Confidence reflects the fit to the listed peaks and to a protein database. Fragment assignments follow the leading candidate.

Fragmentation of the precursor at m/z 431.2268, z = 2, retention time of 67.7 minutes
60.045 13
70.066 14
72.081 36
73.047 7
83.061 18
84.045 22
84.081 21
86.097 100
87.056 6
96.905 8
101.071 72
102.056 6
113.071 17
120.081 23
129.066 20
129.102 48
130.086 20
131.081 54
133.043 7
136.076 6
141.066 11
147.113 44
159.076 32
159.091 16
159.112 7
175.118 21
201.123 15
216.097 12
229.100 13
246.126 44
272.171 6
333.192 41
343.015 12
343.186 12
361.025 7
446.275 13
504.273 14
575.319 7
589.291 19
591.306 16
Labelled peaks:
| m/z | ion |
|---|---|
| 147.113 | y1+ +K |
| 333.192 | y2+ +W |
| 446.275 | y3+ +L |
| 575.319 | y4+ +E |
| 159.076 | b2+ +AS |
| 129.102 | y1-H2O+ |
| 130.086 | y1-NH3+ |
| 343.186 | y5-H2O++ |
| 141.066 | b2-H2O+ |
| 131.081 | a2+ |
| 60.045 | imm. S |
| 84.045 | imm. E-H2O |
| 84.081 | imm. K-NH3 |
| 86.097 | imm. L/I |
| 101.071 | imm. Q |
| 102.056 | imm. E |
| 159.091 | imm. W |
Peptide matches:
1. ASQELWK, probability 99%
Elemental formula: C39H60N10O12
Mass error: -0.2 ppm
Cleavages seen: 5 of 6
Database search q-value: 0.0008
Neutral mass: 860.439 Da

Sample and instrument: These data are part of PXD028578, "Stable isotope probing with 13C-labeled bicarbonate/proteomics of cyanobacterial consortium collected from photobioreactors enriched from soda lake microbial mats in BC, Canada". Recorded for this sample: organism: cyanobacterial consortium (Candidatus Phormidium alkaliphilum with heterotrophic bacteria); material: cell pellet; treatment: 13C-bicarbonate (2% 13C); setting: stirred photobioreactor, 16:8 h light:dark. The proteins were cleaved with trypsin. Spectra were recorded on Q Exactive using HCD fragmentation.